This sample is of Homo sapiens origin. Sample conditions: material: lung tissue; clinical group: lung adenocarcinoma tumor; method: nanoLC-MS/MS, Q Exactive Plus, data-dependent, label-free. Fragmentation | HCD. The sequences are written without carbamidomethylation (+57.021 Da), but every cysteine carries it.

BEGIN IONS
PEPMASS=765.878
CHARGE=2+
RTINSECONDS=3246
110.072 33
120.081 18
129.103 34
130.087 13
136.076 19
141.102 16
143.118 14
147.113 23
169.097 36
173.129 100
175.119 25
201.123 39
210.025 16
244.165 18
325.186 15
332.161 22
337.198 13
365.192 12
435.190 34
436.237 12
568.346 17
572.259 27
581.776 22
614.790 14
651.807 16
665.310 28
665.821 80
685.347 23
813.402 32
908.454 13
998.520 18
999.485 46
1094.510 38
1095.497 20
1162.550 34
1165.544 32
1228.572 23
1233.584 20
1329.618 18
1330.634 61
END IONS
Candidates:
  TVPAYWQIHMER 99%
Modifications: none
Cleavages seen: 8 of 11
From protein: Napsin-A (NAPSA, O96009)
Location: 253-264
Organism: Homo sapiens
Observed mass: 1529.741 Da
Order not fixed by the main ion series: T1-V2, H9-E11
Peak labels:
  110.072 imm H
  136.076 imm Y
  141.102 int. PA-CO
  169.097 int. PA
  173.129 a2
  175.119 y1
  201.123 b2
  332.161 int. PAY
  572.259 y4
  581.776 y8++
  665.821 y10++
  685.347 y5
  813.402 y6
  999.485 y7
  1162.550 y8
  1233.584 y9
  1330.634 y10